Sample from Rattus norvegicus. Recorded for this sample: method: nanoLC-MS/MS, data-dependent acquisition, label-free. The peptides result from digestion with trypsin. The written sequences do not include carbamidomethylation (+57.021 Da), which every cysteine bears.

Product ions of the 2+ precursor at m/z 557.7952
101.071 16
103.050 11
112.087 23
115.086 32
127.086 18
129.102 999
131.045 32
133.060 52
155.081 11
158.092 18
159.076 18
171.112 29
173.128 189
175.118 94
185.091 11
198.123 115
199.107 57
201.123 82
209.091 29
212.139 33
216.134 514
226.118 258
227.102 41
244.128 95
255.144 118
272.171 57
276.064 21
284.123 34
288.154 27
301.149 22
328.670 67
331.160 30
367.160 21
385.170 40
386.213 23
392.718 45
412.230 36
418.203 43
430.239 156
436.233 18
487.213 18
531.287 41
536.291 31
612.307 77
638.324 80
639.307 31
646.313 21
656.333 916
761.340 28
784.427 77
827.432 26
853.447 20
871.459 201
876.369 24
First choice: (carb)-SISKPEGTPR
Confidence: high
Mods: carbamylation on the N-terminus
Observed mass: 1113.576 Da
Labelled peaks:
- y1 +R, 175.12
- y2 +P, 272.17
- y4 +GT, 430.24
- y6 +PE, 656.33
- y6²⁺, 328.67
- y7 +K, 784.43
- y7²⁺, 392.72
- y8 +S, 871.46
- y8²⁺, 436.23
- b1 +(carb)-S, 131.05
- b2 +I, 244.13
- b3 +S, 331.16
- y1-NH3, 158.09
- y2-NH3, 255.14
- y4-H2O, 412.23
- y6-H2O, 638.32
- y6-NH3, 639.31
- y8-H2O, 853.45
- b2-H2O, 226.12
- a1, 103.05
- a2, 216.13
- internal GT, 159.08
- internal TP-CO, 171.11
- internal IS-CO, 173.13
- internal TP, 199.11
- internal IS, 201.12
- internal PE-H2O, 209.09
- internal PE, 227.10
- internal PEG, 284.12
- internal PEGT, 385.17
- Imm-R-NH3, 112.09